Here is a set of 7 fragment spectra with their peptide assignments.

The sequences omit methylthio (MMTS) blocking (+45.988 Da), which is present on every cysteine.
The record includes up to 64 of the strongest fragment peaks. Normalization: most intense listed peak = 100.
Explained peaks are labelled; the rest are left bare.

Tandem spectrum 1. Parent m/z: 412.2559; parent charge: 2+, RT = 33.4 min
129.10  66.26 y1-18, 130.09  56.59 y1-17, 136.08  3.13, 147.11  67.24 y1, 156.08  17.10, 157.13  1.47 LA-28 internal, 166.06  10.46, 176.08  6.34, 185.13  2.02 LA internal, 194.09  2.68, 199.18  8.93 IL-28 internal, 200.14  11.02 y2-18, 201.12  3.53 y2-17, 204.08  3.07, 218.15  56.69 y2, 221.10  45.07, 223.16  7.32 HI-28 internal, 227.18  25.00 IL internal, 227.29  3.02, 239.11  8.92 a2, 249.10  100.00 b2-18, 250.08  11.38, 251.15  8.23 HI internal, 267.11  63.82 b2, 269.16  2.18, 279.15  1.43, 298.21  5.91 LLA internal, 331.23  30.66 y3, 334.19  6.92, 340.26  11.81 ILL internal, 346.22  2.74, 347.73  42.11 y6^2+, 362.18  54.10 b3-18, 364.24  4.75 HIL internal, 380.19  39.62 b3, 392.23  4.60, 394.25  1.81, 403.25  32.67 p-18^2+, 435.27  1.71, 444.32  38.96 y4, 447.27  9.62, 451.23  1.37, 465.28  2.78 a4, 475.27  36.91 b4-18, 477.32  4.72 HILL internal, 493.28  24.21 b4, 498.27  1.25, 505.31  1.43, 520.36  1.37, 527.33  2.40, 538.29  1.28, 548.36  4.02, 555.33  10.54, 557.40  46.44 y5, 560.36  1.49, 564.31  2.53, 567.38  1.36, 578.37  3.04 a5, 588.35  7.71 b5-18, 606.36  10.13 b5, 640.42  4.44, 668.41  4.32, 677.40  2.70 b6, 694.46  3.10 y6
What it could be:
1. EHILLAK [99%]

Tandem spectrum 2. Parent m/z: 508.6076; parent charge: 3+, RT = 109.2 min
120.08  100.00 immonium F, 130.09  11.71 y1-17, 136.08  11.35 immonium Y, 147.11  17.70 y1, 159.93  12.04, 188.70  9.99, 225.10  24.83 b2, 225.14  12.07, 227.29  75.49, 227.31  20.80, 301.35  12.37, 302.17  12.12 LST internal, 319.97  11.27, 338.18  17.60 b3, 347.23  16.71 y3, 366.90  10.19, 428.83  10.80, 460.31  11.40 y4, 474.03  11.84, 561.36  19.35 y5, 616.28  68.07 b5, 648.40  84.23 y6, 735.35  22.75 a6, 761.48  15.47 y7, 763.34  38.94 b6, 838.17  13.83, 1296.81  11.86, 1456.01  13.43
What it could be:
1. HSLYDFLSTLSIK [99%]

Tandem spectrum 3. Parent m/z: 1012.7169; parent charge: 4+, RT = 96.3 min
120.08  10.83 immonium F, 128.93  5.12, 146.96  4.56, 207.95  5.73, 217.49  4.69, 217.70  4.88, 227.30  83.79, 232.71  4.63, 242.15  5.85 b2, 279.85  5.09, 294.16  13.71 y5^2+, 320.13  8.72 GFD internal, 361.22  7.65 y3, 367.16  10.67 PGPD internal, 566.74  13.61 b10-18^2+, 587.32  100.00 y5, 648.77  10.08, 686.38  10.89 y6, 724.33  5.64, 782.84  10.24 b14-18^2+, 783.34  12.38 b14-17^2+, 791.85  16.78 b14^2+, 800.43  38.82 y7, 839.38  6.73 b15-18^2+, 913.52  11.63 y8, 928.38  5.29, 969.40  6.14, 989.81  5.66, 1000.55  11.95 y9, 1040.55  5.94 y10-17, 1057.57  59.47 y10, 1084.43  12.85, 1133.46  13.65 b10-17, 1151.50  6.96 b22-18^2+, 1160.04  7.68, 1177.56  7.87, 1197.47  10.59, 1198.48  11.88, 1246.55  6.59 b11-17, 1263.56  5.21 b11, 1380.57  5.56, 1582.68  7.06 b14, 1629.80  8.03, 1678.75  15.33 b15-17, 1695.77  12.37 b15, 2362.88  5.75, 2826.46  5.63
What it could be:
1. QLDSNPHDNEIGFDLPGPDGNSVEDDNVGSLNVPESVR [90%]

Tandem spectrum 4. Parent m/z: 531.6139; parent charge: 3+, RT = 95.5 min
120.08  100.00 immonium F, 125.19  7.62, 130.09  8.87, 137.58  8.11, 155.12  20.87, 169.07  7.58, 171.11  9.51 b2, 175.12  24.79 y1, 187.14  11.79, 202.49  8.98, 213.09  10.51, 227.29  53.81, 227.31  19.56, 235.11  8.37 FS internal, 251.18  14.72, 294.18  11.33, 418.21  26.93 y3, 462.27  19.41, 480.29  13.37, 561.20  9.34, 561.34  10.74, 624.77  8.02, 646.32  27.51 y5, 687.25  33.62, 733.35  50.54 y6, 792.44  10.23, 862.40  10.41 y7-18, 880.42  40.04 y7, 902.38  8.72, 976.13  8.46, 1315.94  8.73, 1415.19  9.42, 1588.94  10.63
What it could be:
1. LGTLASGIFSDIQDR [90%]

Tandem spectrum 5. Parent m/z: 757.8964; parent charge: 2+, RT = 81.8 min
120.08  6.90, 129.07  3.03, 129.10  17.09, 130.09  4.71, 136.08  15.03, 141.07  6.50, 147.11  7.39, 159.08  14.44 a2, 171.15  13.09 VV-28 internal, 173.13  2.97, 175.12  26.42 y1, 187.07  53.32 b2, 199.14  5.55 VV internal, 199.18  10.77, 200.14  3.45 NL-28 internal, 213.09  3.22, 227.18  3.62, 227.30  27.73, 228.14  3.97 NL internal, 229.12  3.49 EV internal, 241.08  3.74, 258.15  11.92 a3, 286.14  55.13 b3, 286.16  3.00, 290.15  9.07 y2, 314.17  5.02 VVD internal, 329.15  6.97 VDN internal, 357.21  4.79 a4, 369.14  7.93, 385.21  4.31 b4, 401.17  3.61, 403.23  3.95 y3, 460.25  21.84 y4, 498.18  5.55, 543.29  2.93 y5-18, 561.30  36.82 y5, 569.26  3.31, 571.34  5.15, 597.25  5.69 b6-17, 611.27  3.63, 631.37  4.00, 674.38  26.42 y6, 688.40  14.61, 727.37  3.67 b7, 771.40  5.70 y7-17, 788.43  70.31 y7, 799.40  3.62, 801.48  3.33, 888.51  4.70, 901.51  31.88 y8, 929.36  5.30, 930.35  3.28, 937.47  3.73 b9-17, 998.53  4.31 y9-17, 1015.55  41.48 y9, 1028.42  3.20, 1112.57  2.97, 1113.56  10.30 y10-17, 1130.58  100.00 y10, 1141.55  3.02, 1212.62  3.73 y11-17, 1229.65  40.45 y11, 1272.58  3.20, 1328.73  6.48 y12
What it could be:
1. GEVVDNLNLTGLDR [99%]

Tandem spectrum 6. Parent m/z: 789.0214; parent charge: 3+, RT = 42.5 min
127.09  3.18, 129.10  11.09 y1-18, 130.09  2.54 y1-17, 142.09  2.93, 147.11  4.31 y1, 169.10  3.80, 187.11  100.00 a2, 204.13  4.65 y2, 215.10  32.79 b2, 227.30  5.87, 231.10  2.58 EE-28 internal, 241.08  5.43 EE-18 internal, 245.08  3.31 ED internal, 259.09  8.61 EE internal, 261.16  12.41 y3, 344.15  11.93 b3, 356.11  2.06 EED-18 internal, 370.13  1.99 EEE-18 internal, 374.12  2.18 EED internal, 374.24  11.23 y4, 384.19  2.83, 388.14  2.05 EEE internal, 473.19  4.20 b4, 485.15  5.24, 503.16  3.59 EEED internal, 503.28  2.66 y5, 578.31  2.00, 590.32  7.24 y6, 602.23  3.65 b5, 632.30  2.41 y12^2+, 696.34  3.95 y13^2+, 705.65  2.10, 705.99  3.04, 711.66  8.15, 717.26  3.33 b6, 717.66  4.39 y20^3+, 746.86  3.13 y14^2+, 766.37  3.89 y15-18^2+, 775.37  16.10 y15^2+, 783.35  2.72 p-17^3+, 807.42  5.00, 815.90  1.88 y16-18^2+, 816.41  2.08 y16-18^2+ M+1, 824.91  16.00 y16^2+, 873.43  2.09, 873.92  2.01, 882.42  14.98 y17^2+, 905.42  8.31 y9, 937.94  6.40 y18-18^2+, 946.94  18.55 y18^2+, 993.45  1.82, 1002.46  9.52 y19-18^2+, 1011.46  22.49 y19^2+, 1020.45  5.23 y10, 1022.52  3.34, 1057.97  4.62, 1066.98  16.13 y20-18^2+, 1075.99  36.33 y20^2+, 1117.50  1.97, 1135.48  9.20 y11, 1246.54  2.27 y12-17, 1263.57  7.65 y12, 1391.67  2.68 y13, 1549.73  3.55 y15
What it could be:
1. DVEEEDVGTKKDDEGESELGGK [99%]

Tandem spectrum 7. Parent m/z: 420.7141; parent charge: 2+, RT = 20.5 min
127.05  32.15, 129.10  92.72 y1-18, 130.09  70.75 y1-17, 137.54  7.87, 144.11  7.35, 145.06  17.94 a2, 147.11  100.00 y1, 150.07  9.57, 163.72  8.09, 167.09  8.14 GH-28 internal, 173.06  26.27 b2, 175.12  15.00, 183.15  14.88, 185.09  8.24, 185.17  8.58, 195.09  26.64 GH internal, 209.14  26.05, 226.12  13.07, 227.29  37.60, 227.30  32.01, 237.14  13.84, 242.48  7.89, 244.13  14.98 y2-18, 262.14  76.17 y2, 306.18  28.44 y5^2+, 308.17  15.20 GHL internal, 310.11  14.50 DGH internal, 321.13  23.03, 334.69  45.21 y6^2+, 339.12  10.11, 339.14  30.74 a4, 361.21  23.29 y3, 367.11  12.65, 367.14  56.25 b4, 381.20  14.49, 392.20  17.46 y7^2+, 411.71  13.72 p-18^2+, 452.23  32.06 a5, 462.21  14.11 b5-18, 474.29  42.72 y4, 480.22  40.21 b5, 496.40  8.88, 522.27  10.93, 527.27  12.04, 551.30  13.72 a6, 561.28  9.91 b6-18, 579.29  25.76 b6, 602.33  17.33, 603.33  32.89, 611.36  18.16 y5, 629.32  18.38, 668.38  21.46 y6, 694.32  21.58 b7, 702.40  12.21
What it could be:
1. GDGHLVDK [99%]

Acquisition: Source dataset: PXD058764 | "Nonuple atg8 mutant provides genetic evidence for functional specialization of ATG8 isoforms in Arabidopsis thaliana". The sample was taken from Arabidopsis thaliana. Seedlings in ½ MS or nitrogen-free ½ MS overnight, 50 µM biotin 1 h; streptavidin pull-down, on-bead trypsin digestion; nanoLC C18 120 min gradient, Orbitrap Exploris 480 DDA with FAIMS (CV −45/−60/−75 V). Recorded for this sample: strain: Col-0; material: seedlings, 7-day-old; extract: streptavidin pull-down of biotinylated proteins, on-bead trypsin digest. Digestion was done with trypsin. How were the spectra acquired? On Orbitrap Exploris 480, using HCD.